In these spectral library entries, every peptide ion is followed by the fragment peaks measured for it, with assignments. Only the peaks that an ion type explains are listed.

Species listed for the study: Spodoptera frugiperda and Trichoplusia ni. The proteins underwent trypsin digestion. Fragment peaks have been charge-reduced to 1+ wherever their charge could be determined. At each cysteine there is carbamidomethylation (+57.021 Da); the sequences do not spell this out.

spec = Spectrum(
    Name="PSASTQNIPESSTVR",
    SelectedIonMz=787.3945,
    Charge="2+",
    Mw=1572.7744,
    msms=[
    (131.081, 11, "internal SA-CO"),
    (157.097, 89, "a2"),
    (159.076, 27, "internal SA"),
    (167.081, 131, "b2-H2O"),
    (175.119, 144, "y1"),
    (185.092, 132, "b2"),
    (212.103, 12, "internal TQ-H2O"),
    (227.102, 14, "internal PE"),
    (228.133, 13, "a3"),
    (230.113, 32, "internal TQ"),
    (238.118, 171, "b3-H2O"),
    (243.108, 25, "internal QN"),
    (246.108, 14, "internal SAS"),
    (256.129, 122, "b3"),
    (274.186, 19, "y2"),
    (296.123, 10, "internal PES-H2O"),
    (314.133, 20, "internal PES"),
    (315.166, 25, "a4"),
    (325.149, 73, "b4-H2O"),
    (343.158, 97, "b4"),
    (356.192, 10, "internal QNI"),
    (375.234, 16, "y3"),
    (426.197, 44, "b5-H2O"),
    (431.188, 22, "internal STQN"),
    (444.205, 13, "b5"),
    (462.269, 24, "y4"),
    (544.272, 21, "a6"),
    (549.298, 121, "y5"),
    (554.257, 35, "b6-H2O"),
    (572.269, 45, "b6"),
    (668.298, 17, "b7-H2O"),
    (669.282, 50, "b7-NH3"),
    (678.340, 28, "y6"),
    (686.309, 67, "b7"),
    (757.382, 23, "y7-H2O"),
    (758.369, 57, "y7-NH3"),
    (771.398, 28, "a8"),
    (775.392, 999, "y7"),
    (781.376, 24, "b8-H2O"),
    (799.393, 47, "b8"),
    (888.476, 152, "y8"),
    (985.496, 21, "y9-NH3"),
    (1002.519, 228, "y9"),
    (1112.563, 10, "y10-H2O"),
    (1113.552, 55, "y10-NH3"),
    (1130.577, 143, "y10"),
    (1213.603, 11, "y11-H2O"),
    (1231.625, 121, "y11"),
    (1301.639, 15, "y12-NH3"),
    (1318.658, 122, "y12"),
    (1389.692, 66, "y13"),
    (1459.702, 10, "y14-NH3"),
    (1476.724, 62, "y14")
]
)
ID confidence: firm, 99%

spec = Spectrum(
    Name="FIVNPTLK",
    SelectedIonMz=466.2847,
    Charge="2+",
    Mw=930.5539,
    msms=[
    (120.081, 999, "immonium F"),
    (129.102, 83, "y1-H2O"),
    (130.086, 47, "y1-NH3"),
    (147.112, 97, "y1"),
    (171.113, 30, "internal PT-CO"),
    (181.097, 69, "internal PT-H2O"),
    (185.164, 57, "internal IV-CO"),
    (186.123, 10, "internal VN-CO"),
    (199.107, 72, "internal PT"),
    (212.103, 38, "internal NP"),
    (213.159, 26, "internal IV"),
    (214.118, 108, "internal VN"),
    (233.164, 672, "a2"),
    (242.186, 18, "y2-H2O"),
    (260.196, 97, "y2"),
    (261.159, 127, "b2"),
    (294.181, 100, "internal PTL-H2O"),
    (312.191, 40, "internal PTL"),
    (327.202, 15, "y6-H2O^2"),
    (343.233, 21, "y3-H2O"),
    (361.243, 38, "y3"),
    (412.219, 39, "internal VNPT"),
    (440.286, 82, "y4-H2O"),
    (458.297, 392, "y4"),
    (554.327, 12, "y5-H2O"),
    (555.313, 26, "y5-NH3"),
    (572.339, 112, "y5"),
    (653.394, 21, "y6-H2O"),
    (671.408, 319, "y6"),
    (784.490, 50, "y7")
]
)
ID confidence: good, 85%
Lower-ranked matches: FLVNPTLK, speculative, 10%

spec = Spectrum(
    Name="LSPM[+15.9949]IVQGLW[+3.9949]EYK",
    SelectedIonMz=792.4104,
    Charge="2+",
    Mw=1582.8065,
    msms=[
    (129.102, 200, "y1-H2O"),
    (130.086, 113, "y1-NH3"),
    (136.076, 200, "immonium Y"),
    (147.113, 258, "y1"),
    (157.097, 22, "internal SP-CO"),
    (167.081, 57, "internal SP-H2O"),
    (171.113, 37, "internal GL"),
    (173.129, 115, "a2"),
    (185.092, 21, "internal SP"),
    (201.123, 66, "b2"),
    (217.101, 54, "internal PM[+15.9949]-CO"),
    (228.135, 50, "internal VQ"),
    (245.096, 999, "internal PM[+15.9949]"),
    (285.156, 40, "internal VQG"),
    (292.165, 46, "y2-H2O"),
    (299.172, 53, "internal QGL"),
    (310.176, 495, "y2"),
    (320.124, 95, "internal W[+3.9949]E"),
    (332.127, 40, "internal SPM[+15.9949]"),
    (358.179, 419, "internal PM[+15.9949]I"),
    (360.197, 37, "internal M[+15.9949]IV"),
    (361.188, 33, "internal GLW[+3.9949]"),
    (398.241, 45, "internal IVQG"),
    (417.216, 27, "a4"),
    (421.209, 135, "y3-H2O"),
    (439.219, 111, "y3"),
    (445.212, 84, "b4"),
    (457.249, 167, "internal PM[+15.9949]IV"),
    (483.187, 31, "internal W[+3.9949]EY"),
    (489.246, 31, "internal QGLW[+3.9949]"),
    (490.230, 44, "internal GLW[+3.9949]E"),
    (585.307, 51, "internal PM[+15.9949]IVQ"),
    (612.261, 101, "y4-NH3"),
    (629.292, 163, "y4"),
    (642.328, 49, "internal PM[+15.9949]IVQG"),
    (742.377, 52, "y5"),
    (799.398, 409, "y6"),
    (909.445, 77, "y7-H2O"),
    (910.433, 355, "y7-NH3"),
    (927.456, 274, "y7"),
    (1026.525, 538, "y8"),
    (1121.595, 23, "y9-H2O"),
    (1139.610, 453, "y9"),
    (1222.651, 136, "y10-CH4SO"),
    (1319.698, 204, "y11-CH4SO"),
    (1383.694, 239, "y11")
]
)
ID confidence: good, 90%